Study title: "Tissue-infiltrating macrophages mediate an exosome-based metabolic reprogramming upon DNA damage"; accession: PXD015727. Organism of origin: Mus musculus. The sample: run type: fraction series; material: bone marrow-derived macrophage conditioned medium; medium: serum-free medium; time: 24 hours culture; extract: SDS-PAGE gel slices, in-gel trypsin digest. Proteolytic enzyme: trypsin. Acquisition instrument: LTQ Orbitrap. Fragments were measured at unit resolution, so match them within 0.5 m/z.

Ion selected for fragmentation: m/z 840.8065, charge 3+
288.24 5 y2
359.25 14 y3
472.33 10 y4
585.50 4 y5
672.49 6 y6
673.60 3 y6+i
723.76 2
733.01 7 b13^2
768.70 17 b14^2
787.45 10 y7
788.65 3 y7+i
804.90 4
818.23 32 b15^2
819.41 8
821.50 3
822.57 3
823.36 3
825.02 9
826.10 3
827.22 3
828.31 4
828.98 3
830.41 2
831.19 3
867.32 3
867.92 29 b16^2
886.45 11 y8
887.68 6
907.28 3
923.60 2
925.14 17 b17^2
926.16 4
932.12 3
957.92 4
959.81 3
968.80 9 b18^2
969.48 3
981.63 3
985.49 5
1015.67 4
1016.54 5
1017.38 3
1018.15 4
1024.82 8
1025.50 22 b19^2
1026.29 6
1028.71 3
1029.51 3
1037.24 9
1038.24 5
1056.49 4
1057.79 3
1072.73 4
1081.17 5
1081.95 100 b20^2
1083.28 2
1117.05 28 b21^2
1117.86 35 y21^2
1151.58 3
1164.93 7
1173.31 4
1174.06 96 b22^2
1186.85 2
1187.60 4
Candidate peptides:
1) [Carbamidomethyl]-TKVHAELADVLTEAVVDSILAIR	leaning
Precursor neutral mass: 2519.398 Da